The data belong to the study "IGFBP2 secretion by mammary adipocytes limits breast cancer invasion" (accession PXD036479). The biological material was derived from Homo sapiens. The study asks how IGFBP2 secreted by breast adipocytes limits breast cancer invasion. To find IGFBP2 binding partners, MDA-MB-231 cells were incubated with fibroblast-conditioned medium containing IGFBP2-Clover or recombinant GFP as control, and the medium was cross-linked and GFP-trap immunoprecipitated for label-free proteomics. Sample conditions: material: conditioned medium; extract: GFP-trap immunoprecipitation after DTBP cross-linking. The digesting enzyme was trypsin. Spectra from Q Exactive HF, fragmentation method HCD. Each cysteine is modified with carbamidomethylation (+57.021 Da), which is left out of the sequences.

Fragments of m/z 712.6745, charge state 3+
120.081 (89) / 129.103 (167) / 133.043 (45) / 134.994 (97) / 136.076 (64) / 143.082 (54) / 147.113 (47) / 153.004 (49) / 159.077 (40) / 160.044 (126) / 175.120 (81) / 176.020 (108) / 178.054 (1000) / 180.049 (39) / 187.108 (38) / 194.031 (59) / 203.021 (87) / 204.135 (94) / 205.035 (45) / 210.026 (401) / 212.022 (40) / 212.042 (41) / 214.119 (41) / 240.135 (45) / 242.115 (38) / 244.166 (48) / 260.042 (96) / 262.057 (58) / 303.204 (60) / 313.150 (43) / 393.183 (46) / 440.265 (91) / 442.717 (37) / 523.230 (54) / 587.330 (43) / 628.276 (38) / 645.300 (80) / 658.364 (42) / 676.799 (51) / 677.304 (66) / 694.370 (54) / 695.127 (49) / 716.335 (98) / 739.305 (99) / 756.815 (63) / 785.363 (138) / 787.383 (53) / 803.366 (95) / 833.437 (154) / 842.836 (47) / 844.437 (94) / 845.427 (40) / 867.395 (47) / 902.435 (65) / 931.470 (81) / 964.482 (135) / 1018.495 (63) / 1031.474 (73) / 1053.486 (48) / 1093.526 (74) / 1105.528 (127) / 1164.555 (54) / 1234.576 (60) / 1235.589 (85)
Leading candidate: H(ox)TFSGVASVESSSGEAFHVGK, likely, 65%; alternatively something else, long shot, 35%
What each peak is:
mz,ion
129.103,y1-H2O
785.363,b8-H2O
1105.528,y11
716.335,b7
803.366,b8
844.437,y8
204.135,y2
440.265,y4
120.081,F immonium
1235.589,y12 13C
931.470,y9
645.300,b6
1031.474,b10
902.435,b9
1018.495,y10
1234.576,y12
303.204,y3
787.383,y16-NH3(2+)
147.113,y1
393.183,b8-H2O(2+)
587.330,y5
658.364,y6
187.108,y2-NH3
442.717,b9-H2O(2+)